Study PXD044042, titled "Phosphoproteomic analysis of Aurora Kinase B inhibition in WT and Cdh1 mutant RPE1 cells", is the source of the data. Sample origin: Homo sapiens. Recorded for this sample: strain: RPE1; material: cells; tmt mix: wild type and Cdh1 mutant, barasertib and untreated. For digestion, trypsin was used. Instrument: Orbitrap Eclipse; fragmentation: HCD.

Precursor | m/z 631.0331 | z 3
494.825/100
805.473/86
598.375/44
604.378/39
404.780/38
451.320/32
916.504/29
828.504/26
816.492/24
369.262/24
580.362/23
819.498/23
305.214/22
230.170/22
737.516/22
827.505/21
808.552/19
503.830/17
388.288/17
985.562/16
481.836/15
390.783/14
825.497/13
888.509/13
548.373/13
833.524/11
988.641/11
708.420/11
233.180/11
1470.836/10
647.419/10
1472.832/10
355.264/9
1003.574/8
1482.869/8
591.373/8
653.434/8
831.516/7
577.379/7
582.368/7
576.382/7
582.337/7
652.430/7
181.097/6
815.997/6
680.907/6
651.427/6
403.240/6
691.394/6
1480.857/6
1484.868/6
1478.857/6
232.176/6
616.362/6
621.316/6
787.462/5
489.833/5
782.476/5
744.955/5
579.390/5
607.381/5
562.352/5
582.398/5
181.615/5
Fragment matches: 451.320 [y1 +K(+304.21)] | 580.362 [y2 +E] | 708.420 [y3 +Q] | 805.473 [y4 +P] | 403.240 [y4 2+] | 737.516 [b1 +(+304.21)-K(+304.21)] | 369.262 [b1 2+] | 808.552 [b2 +A] | 404.780 [b2 2+] | 562.352 [y2-H2O] | 691.394 [y3-NH3] | 787.462 [y4-H2O] | 888.509 [y5-H3PO4] | 985.562 [y6-H3PO4] | 988.641 [b4-H3PO4] | 494.825 [b4-H3PO4 2+] | 607.381 [b6-H3PO4 2+] | 598.375 [p-H3PO4 3+] | 305.214 [tag ion]
Possible sequences:
  (+304.21)-K(+304.21)APT(+79.97)PQEK(+304.21): 99%
Mods: a TMTpro tag on the N-terminus, a TMTpro tag on K1, phosphorylation on T4 and a TMTpro tag on K8
Elemental formula: C63[13C]21H143N14[15N]6O25P
Calculated monoisotopic mass: 1890.0798 Da
Precursor mass error: -1.2 ppm
Bonds covered: 6 of 7
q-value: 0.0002
Protein: General transcription factor IIF subunit 1 (GTF2F1, P35269)
Protein positions: 328-335